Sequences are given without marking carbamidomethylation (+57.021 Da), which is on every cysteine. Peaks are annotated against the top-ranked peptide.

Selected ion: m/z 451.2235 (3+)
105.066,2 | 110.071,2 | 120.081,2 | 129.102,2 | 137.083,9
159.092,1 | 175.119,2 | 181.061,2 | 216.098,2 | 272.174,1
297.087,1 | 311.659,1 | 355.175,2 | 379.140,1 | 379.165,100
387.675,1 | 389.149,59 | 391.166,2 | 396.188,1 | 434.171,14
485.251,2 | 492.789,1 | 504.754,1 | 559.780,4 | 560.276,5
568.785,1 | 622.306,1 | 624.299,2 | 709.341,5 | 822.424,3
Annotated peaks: 175.119 is y1 +R | 485.251 is y3 +YF | 622.306 is y4 +H | 311.659 is y4++ | 709.341 is y5 +S | 355.175 is y5++ | 822.424 is y6 +I | 504.754 is y7++ +W | 568.785 is y8++ +Q | 216.098 is b2 +SQ | 559.780 is y8-H2O++ | 560.276 is y8-NH3++ | 624.299 is y9-NH3++ | 110.071 is Imm-H | 120.081 is Imm-F | 159.092 is Imm-W
Peptide: SQQWISHYFR
Reliability: 0.99
Calculated mass: 1350.6469 Da
Backbone bonds with an ion: 7 of 9
From protein: Condensin complex subunit 1 (dpy-28, Q9U2M1)
Position in protein: 266-275
Protein's organism: Caenorhabditis elegans
Precursor neutral mass: 1350.649 Da
Residues the ladder does not order: S1-Q2, Y8-F9

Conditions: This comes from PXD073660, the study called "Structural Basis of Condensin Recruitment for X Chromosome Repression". Sampled organism(s): Caenorhabditis elegans. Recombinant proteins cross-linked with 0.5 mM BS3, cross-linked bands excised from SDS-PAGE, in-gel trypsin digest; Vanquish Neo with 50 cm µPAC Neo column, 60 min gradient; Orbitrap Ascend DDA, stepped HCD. Sample conditions: treatment: BS3 cross-linking; dose: 0.5 mM BS3; extract: in-gel trypsin digest of cross-linked bands. The protease used was trypsin. The peptides were measured on Orbitrap Ascend.